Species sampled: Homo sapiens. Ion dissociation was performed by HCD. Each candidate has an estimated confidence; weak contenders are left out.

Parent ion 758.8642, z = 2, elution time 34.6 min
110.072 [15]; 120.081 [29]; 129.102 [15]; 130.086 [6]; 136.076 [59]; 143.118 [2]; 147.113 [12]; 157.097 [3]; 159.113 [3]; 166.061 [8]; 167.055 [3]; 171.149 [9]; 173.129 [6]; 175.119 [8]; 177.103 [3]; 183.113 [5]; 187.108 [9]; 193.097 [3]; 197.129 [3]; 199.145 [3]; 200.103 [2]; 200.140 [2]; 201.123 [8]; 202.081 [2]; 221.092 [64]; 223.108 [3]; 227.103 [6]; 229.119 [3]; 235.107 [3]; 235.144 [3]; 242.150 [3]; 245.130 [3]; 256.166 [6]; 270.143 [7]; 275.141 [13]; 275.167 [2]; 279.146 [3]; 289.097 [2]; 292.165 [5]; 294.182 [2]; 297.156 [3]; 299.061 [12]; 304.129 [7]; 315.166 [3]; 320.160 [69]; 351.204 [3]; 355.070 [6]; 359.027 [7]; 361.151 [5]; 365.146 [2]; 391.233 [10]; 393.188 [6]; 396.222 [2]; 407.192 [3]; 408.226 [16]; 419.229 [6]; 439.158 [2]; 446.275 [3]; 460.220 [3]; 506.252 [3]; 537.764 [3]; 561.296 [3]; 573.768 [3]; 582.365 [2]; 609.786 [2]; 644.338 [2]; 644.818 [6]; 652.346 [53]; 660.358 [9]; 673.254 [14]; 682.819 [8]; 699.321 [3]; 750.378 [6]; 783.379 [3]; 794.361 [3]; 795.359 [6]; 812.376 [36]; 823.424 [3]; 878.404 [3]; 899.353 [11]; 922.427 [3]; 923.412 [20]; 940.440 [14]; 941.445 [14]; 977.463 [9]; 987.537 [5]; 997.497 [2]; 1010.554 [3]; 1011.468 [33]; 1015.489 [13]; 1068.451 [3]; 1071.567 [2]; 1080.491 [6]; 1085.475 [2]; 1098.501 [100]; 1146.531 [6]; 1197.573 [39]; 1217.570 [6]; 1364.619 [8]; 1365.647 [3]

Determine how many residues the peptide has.
14 residues in total.

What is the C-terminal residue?
Lysine [K].

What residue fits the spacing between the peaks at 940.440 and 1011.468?
The gap equals 71.028 and corresponds to alanine (A), which has a residue mass of 71.037.

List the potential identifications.
YGVVSAQC[Carbamidomethyl]PFGGFK (high, 99%)

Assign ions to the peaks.
y10 = 1098.501; b3 = 320.160; b2 = 221.092; imm. Y = 136.076; y6 = 652.346; y11 = 1197.573; y7 = 812.376; y9 = 1011.468; imm. F = 120.081; y8-NH3 = 923.412; y4 = 408.226; y1-H2O = 129.102; y8 M+1 = 941.445; y8 = 940.440; y1 = 147.113; a4 = 391.233; internal-VS = 187.108; internal-VV-CO = 171.149; y1-NH3 = 130.086; y10-H2O = 1080.491; b4 = 419.229; internal-GVV = 256.166; a3 = 292.165; a2 = 193.097; internal-GV = 157.097; internal-VV = 199.145; internal-PF = 245.130; internal-VS-CO = 159.113; y3 = 351.204; y2 = 294.182; internal-AQ = 200.103; internal-QC[Carbamidomethyl] = 289.097

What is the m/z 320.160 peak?
The peak at m/z 320.160 is assigned to b3, which represents the first 3 residues (YGV), charge 1+.

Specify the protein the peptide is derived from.
Aldehyde dehydrogenase 1A1 (ALDH1A1, P00352), residues 457 to 470.

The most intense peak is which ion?
What appears at m/z 1098.501 is y10, namely the last 10 residues (SAQCPFGGFK), charge 1+.

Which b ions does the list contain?
b2, b3 and b4.